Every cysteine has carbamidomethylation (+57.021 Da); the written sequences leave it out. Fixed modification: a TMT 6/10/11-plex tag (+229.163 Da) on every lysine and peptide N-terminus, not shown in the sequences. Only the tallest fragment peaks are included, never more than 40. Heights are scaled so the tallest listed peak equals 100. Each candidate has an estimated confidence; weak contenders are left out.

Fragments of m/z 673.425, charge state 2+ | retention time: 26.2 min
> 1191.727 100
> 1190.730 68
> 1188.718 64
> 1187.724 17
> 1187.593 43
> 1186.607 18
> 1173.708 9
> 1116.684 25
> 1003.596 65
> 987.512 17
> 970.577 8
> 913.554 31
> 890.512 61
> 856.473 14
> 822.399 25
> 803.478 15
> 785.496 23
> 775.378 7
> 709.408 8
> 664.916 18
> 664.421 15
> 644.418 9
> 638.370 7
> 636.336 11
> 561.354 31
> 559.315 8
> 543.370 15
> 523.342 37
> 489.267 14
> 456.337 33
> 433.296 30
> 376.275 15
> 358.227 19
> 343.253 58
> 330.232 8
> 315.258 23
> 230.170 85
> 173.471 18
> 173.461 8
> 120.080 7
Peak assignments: 230.17 (tag ion); 315.26 (a1); 343.25 (b1); 376.28 (y1); 433.30 (y2); 456.34 (b2); 543.37 (b3); 561.35 (y3); 664.42 (precursor-18(2+)); 664.92 (precursor-17(2+)); 785.50 (b5); 803.48 (y5); 890.51 (y6); 913.55 (b6); 970.58 (b7); 1003.60 (y7)
Peptide: LLSELQGK
Assignment confidence: high, 99%
Formula: C55[13C]8H110N12[15N]2O17
Explained intensity: 48%
Cleavages seen: 6 of 7
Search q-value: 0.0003
From protein: 60S acidic ribosomal protein P2-like protein (CTHT_0009060, G0S079)
Location: 42-49
Measured neutral mass: 1344.835 Da
Order not shown by the fragments: E4-L5
Probable co-eluting peptide: QMFADFK [z=2] - 489.27 (b2); 523.34 (y2); 636.34 (b3); 638.37 (y3); 709.41 (y4); 822.40 (b5); 856.47 (y5); 987.51 (y6)

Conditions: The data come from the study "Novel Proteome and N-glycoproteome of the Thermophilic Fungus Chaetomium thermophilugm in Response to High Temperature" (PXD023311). The specimen is from Thermochaetoides thermophila. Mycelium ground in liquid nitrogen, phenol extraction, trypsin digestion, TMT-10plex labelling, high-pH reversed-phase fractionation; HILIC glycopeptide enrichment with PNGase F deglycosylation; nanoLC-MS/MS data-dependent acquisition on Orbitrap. Experimental condition: strain: CGMCC 3.17990; material: mycelium; medium: CCM medium; time: 3 days growth; temperature: 30, 50 and 55 °C mixed in one TMT set; fraction: 13. The digest was prepared with trypsin. The mass spectrometer used was Q Exactive Plus, with HCD as the fragmentation method.